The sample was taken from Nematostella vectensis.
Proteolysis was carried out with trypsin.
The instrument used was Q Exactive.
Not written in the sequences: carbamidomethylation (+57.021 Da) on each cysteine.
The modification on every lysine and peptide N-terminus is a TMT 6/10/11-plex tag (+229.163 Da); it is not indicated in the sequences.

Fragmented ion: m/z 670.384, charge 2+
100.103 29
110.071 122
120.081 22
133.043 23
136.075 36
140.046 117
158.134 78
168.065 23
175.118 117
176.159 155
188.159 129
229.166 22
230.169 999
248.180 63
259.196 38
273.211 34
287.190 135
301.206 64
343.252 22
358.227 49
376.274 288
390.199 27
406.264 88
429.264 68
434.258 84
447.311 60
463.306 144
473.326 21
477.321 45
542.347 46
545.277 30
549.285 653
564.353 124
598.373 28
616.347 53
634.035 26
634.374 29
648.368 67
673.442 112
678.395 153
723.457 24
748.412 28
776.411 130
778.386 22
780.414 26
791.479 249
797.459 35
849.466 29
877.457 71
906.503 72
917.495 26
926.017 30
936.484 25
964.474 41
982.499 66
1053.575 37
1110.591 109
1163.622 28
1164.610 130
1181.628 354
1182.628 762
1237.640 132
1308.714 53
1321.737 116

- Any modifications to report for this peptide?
  Negative.

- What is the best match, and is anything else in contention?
  GFDINTSK [secure]

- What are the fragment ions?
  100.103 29 unassigned
110.071 122 unassigned
120.081 22 imm(F)
133.043 23 unassigned
136.075 36 unassigned
140.046 117 unassigned
158.134 78 unassigned
168.065 23 unassigned
175.118 117 unassigned
176.159 155 unassigned
188.159 129 unassigned
229.166 22 unassigned
230.169 999 intact tag
248.180 63 unassigned
259.196 38 a1
273.211 34 unassigned
287.190 135 b1
301.206 64 unassigned
343.252 22 unassigned
358.227 49 unassigned
376.274 288 y1
390.199 27 unassigned
406.264 88 a2
429.264 68 unassigned
434.258 84 b2
447.311 60 unassigned
463.306 144 y2
473.326 21 unassigned
477.321 45 unassigned
542.347 46 unassigned
545.277 30 unassigned
549.285 653 b3
564.353 124 y3
598.373 28 unassigned
616.347 53 unassigned
634.035 26 unassigned
634.374 29 unassigned
648.368 67 unassigned
673.442 112 unassigned
678.395 153 y4
723.457 24 unassigned
748.412 28 a5
776.411 130 b5
778.386 22 unassigned
780.414 26 unassigned
791.479 249 y5
797.459 35 unassigned
849.466 29 a6
877.457 71 b6
906.503 72 y6
917.495 26 unassigned
926.017 30 unassigned
936.484 25 unassigned
964.474 41 unassigned
982.499 66 unassigned
1053.575 37 y7
1110.591 109 unassigned
1163.622 28 unassigned
1164.610 130 unassigned
1181.628 354 unassigned
1182.628 762 unassigned
1237.640 132 unassigned
1308.714 53 unassigned
1321.737 116 unassigned